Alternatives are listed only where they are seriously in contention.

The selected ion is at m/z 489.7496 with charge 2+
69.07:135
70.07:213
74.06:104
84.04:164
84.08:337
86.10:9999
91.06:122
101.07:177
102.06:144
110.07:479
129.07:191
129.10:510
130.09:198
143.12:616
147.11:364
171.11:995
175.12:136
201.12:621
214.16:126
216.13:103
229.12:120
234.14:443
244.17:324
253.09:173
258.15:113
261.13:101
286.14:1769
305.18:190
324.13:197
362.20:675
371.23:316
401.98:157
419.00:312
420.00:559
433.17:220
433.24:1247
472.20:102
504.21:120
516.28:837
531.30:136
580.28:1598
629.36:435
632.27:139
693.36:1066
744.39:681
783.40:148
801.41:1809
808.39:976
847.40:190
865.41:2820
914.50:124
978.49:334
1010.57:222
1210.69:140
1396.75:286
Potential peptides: {"LGDIM[Oxidation]AGASK": "99%"}
Modified residues: oxidation on M5; Intensity explained: 85%; Backbone bonds with an ion: 9 of 9; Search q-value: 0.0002; From protein: CARDB domain-containing protein (NCAV_1626, A0A2K5AT44); Precursor neutral mass: 977.485 Da; Stretches of unproven order: none
Labelled peaks: 147.11 is y1 | 234.14 is y2 | 305.18 is y3 | 362.20 is y4 | 433.24 is y5 | 580.28 is y6 | 693.36 is y7 | 808.39 is y8 | 865.41 is y9 | 171.11 is b2 | 286.14 is b3 | 129.10 is y1-H2O | 130.09 is y1-NH3 | 216.13 is y2-H2O | 516.28 is y6-CH4SO | 629.36 is y7-CH4SO | 744.39 is y8-CH4SO | 801.41 is y9-CH4SO | 847.40 is y9-H2O | 143.12 is a2 | 258.15 is a3 | 978.49 is precursor | 101.07 is internal AG-CO | 129.07 is internal AG | 201.12 is internal DI-CO | 229.12 is internal DI | 261.13 is internal IM[Oxidation] | 433.17 is internal GDIM[Oxidation] | 84.08 is imm. K-NH3 | 86.10 is imm. L/I

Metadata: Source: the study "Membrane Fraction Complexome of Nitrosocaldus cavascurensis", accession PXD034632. The sample was obtained from Candidatus Nitrosocaldus cavascurensis. Experimental condition: material: cell membrane fraction; medium: freshwater medium with 1 mM ammonium chloride and 1 mM pyruvate; setting: bioreactor batch culture at 68 °C, pH 7.0; extract: n-dodecyl-beta-D-maltoside solubilized membrane proteins, blue-native PAGE gel bands. The proteins had been digested by trypsin. Tandem mass spectra were obtained on Q Exactive HF. The software merged each recognised isotope cluster into one peak at charge 1.